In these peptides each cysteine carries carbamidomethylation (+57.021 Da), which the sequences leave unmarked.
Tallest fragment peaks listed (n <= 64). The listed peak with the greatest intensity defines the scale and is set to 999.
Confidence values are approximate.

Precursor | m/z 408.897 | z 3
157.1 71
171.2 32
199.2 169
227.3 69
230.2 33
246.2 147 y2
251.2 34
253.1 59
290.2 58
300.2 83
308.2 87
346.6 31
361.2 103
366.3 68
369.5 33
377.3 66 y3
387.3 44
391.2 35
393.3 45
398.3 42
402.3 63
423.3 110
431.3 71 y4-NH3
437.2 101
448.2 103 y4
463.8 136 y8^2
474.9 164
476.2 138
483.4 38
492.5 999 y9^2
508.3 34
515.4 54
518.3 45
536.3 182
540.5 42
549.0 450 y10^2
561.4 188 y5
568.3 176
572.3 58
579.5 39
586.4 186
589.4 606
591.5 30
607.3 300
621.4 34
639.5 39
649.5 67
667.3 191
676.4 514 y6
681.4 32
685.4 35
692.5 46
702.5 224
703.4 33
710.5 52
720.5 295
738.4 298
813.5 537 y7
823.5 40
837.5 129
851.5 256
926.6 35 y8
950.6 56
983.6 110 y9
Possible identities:
1. GAIGIHDLAMVK (99%)
Calculated mass: 1223.6696 Da; Cleavages seen: 9 of 11; Measured neutral mass: 1223.669 Da

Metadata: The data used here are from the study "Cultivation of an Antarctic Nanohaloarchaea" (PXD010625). Sample conditions: run type: fraction series; organism: Candidatus Nanohaloarchaeum antarcticus with Halorubrum lacusprofundi (enrichment co-culture); material: cells (whole cell protein extract); extract: SDS-PAGE gel slice, in-gel trypsin digest; fraction: gel slice 95-175 kDa. The digest was prepared with trypsin. Acquisition was done on Orbitrap Fusion Lumos. Fragment masses are of low resolution, good to about 0.5 m/z.